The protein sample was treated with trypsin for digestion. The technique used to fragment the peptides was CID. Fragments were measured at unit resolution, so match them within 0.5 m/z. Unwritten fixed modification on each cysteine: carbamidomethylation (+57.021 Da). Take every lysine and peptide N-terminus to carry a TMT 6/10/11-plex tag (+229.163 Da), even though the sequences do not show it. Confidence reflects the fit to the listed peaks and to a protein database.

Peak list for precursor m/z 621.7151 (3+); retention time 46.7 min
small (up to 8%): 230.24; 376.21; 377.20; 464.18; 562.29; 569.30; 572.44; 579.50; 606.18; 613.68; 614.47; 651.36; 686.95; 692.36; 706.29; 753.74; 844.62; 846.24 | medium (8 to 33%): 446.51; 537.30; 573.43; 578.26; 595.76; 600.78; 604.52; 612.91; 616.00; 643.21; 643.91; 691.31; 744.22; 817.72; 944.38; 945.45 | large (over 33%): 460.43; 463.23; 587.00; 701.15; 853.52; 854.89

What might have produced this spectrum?
FNAKPGVIDSK, 99%

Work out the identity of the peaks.
y1	376.21
b1	377.20
b4^2+	460.43
y2	463.23
y2 isotope	464.18
b6^2+	537.30
b3	562.29
y3	578.26
b7^2+	587.00
p-H2O^3+	616.00
b8^2+	643.21
y8^2+	651.36
y9^2+	686.95
y4	691.31
y4 isotope	692.36
b9^2+	701.15
y10^2+ or b10^2+	744.22
y7	944.38
y7 isotope	945.45